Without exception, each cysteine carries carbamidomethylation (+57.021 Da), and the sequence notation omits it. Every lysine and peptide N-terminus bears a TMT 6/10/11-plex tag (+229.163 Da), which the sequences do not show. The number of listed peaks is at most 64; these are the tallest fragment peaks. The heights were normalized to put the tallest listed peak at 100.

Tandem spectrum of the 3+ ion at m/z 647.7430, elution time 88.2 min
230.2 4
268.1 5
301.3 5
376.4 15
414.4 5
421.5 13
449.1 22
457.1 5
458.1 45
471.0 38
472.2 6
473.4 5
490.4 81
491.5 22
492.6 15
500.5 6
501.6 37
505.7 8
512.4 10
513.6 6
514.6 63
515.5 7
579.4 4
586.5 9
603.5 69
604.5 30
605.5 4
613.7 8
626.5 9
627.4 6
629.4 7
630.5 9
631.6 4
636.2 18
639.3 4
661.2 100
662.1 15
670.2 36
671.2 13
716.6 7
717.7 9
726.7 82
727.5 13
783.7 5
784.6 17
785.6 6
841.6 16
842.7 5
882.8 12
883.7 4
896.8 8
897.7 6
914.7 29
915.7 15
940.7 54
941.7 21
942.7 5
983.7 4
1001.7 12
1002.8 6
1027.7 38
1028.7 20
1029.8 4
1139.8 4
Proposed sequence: LSQLLGVSPTLINK
Est. probability: 99%
Monoisotopic mass: 1940.2076 Da; Share of listed intensity explained: 80%; Bonds covered: 9 of 13; Source protein: Transcriptional regulator, XRE family (Synpcc7942_0077, Q31S60); Location: 48-61
Peak labels:
230.2 4 n/a
268.1 5 n/a
301.3 5 n/a
376.4 15 y1
414.4 5 n/a
421.5 13 b6²⁺
449.1 22 n/a
457.1 5 n/a
458.1 45 y6²⁺
471.0 38 b7²⁺
472.2 6 n/a
473.4 5 n/a
490.4 81 y2
491.5 22 y2 isotope
492.6 15 n/a
500.5 6 n/a
501.6 37 y7²⁺
505.7 8 n/a
512.4 10 n/a
513.6 6 n/a
514.6 63 b8²⁺
515.5 7 n/a
579.4 4 y9²⁺
586.5 9 y3-NH3
603.5 69 y3
604.5 30 y3 isotope
605.5 4 n/a
613.7 8 b10²⁺
626.5 9 n/a
627.4 6 n/a
629.4 7 n/a
630.5 9 n/a
631.6 4 n/a
636.2 18 y10²⁺
639.3 4 n/a
661.2 100 b11-H2O²⁺
662.1 15 n/a
670.2 36 b11²⁺
671.2 13 n/a
716.6 7 y4
717.7 9 b12-H2O²⁺
726.7 82 b12²⁺
727.5 13 n/a
783.7 5 b13²⁺
784.6 17 b5
785.6 6 b5 isotope
841.6 16 b6
842.7 5 b6 isotope
882.8 12 n/a
883.7 4 n/a
896.8 8 n/a
897.7 6 n/a
914.7 29 y6
915.7 15 y6 isotope
940.7 54 b7
941.7 21 b7 isotope
942.7 5 n/a
983.7 4 y7-H2O
1001.7 12 y7
1002.8 6 y7 isotope
1027.7 38 b8
1028.7 20 b8 isotope
1029.8 4 n/a
1139.8 4 y9-H2O

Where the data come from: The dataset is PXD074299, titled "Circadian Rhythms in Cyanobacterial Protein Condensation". The biological material was derived from Synechococcus elongatus PCC 7942 = FACHB-805. Recorded for this sample: strain: PCC 7942; time: dusk; extract: soluble supernatant fraction. Protease used: trypsin. Fragment spectra were generated by CID and measured on Orbitrap Fusion Lumos. Low-resolution MS/MS; allow 0.5 m/z on fragment masses.